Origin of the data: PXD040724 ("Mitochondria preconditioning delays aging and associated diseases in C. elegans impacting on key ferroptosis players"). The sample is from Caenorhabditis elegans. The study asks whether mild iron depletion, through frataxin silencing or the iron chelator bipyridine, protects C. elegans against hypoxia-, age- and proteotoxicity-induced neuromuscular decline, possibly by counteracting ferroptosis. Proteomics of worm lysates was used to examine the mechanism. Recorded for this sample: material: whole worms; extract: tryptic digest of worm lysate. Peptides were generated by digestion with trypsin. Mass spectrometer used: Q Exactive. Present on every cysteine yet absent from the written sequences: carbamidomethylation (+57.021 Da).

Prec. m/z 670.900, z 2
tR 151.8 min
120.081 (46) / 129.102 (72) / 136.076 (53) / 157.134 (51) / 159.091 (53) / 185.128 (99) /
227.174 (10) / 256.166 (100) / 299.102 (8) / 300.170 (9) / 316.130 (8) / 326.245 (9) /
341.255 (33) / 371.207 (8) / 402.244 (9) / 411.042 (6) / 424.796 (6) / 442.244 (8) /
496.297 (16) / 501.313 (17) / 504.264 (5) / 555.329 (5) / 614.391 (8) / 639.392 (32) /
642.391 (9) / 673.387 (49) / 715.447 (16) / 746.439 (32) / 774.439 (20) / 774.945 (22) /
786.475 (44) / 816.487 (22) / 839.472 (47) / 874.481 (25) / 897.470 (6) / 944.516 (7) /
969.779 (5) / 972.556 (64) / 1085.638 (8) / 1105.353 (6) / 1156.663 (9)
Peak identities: 673.387 [y(6)], 786.475 [y(7)], 972.556 [y(8)], 1085.638 [y(9)], 1156.663 [y(10)], 185.128 [b(2)], 256.166 [b(3)], 555.329 [b(5)], 129.102 [y(1)-H2O], 341.255 [y(3)-H2O], 157.134 [a(2)], 300.170 [internal IW], 371.207 [internal AIW], 442.244 [internal AAIW], 159.091 [imm W]
ID: LAAIWLAENVLK (90%)
Modified residues: none | Chemical formula: C64H105N15O16 | Share of listed intensity explained: 58% | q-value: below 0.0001 | From protein: Ubiquinone biosynthesis O-methyltransferase, mitochondrial (coq-3, O18235) | Protein positions: 196-207 | Measured neutral mass: 1339.785 Da